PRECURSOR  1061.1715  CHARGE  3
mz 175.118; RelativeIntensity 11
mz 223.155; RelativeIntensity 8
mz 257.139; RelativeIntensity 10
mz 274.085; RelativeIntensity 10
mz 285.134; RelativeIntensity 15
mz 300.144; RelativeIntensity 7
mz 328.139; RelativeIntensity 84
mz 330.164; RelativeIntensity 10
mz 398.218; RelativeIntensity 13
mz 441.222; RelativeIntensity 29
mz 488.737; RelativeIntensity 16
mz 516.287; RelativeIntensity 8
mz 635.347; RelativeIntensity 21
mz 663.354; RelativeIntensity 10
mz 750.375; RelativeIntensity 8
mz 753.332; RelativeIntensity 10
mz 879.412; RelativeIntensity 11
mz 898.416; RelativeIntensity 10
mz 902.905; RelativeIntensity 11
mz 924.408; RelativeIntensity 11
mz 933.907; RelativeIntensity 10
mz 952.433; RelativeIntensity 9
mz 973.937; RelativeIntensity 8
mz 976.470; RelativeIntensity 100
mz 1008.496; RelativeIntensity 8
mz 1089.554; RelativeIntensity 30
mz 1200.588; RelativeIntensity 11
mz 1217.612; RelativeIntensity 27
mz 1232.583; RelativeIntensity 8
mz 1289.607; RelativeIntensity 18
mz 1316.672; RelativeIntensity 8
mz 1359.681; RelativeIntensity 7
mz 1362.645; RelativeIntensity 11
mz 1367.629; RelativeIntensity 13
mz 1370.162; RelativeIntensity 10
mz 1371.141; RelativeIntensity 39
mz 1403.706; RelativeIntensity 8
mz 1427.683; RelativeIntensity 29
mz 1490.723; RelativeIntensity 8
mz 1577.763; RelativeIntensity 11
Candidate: (+43.01)-FHIYNGTRPC(+57.02)ESVSSSVQLPEDELFAR
Assignment confidence: 99%
Chemical formula: C138H209N39O46S
Theoretical neutral mass: 3180.4935 Da
Precursor mass error: -0.2 ppm
Backbone bonds with an ion: 16 of 26
Source protein: Ubiquitin carboxyl-terminal hydrolase 9X (USP9X, Q93008)
Residues: 184-210
Taxon: Homo sapiens
Precursor neutral mass: 3180.493 Da
Order not fixed by the main ion series: F1-H2, G6-S12, E23-A26
Assignments: 175.118 is y1; 300.144 is a2; 328.139 is b2; 441.222 is b3; 488.737 is y8^2; 635.347 is y5; 750.375 is y6; 753.332 is b12^2; 879.412 is y7; 924.408 is b16-18^2; 973.937 is b17-18^2; 976.470 is y8; 1089.554 is y9; 1200.588 is y10-17; 1217.612 is y10; 1232.583 is y22^2; 1289.607 is y23^2; 1316.672 is y11; 1371.141 is y24^2; 1403.706 is y12; 1427.683 is y25^2; 1490.723 is y13; 1577.763 is y14

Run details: Sample origin: Homo sapiens. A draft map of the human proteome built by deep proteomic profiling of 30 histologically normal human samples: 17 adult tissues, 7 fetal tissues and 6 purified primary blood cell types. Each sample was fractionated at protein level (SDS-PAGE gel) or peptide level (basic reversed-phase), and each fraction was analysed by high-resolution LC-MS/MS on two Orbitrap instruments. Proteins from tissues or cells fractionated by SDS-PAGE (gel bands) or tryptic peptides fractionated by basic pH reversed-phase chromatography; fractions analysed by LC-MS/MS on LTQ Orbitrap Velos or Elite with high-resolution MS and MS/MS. The sample: clinical group: histologically normal; time: fetal; material: testis; extract: basic reversed-phase peptide fractionation; method: basic reversed-phase fractionation, LTQ Orbitrap Elite; fraction: 09. The enzyme used for digestion was trypsin. Fragmentation: HCD.